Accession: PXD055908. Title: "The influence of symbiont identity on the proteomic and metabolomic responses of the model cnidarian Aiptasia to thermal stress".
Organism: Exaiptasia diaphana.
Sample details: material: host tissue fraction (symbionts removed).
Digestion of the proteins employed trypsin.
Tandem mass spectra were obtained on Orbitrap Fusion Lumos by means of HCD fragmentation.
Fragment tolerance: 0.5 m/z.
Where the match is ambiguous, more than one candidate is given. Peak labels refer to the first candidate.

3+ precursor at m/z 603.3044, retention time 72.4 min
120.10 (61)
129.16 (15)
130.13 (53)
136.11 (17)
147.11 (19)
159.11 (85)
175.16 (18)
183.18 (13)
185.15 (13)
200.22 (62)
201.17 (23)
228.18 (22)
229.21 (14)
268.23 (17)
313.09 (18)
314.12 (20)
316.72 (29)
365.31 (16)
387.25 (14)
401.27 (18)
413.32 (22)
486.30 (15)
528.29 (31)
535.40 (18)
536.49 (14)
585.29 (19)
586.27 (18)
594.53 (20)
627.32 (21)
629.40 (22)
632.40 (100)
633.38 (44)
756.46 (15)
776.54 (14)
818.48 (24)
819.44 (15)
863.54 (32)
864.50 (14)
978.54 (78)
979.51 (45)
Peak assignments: 120.10 = F immonium, 129.16 = b1 or y1-H2O, 130.13 = y1-NH3, 147.11 = y1, 159.11 = W immonium, 183.18 = y3^2, 200.22 = b2, 268.23 = y5^2, 314.12 = b3, 316.72 = y6^2, 365.31 = y3, 413.32 = b4 or b8-H2O^2, 528.29 = b5, 535.40 = y5, 627.32 = b6, 632.40 = y6, 633.38 = y6 13C, 756.46 = b7, 818.48 = y7, 819.44 = y7 13C
First choice: (cam)-AANVDVESFWPGLFAK
Match probability: 80%
Also possible: something unlisted (confidence 20%)
Observed mass: 1806.891 Da